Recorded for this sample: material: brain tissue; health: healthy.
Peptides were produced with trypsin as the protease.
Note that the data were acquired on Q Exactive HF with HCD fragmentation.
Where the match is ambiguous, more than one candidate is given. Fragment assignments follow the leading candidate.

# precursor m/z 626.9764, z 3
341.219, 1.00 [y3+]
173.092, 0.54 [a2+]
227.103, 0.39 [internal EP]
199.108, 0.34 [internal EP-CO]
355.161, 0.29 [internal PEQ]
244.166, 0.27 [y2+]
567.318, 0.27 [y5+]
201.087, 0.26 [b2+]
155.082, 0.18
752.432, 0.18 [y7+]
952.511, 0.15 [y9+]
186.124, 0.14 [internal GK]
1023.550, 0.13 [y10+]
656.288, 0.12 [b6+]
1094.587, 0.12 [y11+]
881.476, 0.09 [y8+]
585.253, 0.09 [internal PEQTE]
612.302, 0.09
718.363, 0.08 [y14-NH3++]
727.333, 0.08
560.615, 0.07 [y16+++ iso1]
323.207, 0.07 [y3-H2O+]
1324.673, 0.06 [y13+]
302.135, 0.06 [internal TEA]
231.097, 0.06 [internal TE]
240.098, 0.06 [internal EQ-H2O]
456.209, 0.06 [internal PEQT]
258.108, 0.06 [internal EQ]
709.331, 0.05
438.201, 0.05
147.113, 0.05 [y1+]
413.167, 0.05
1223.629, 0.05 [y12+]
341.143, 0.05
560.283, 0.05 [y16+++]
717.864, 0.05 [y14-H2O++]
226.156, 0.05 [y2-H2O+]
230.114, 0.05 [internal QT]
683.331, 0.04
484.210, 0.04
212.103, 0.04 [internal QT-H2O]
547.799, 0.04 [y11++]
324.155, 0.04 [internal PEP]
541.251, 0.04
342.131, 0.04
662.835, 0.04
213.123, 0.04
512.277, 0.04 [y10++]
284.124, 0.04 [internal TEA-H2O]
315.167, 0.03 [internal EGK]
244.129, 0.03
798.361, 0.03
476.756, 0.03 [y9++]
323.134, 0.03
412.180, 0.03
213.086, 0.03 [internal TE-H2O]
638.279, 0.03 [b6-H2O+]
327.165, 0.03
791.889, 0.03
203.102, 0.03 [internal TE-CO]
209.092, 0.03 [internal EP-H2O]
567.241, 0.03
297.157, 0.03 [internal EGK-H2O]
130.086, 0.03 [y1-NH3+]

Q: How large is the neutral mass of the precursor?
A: (m/z − 1.00728) × 3 = 1877.907 Da.

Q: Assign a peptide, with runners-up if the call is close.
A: AEPEQTEAAAEGKPEPPK - 99%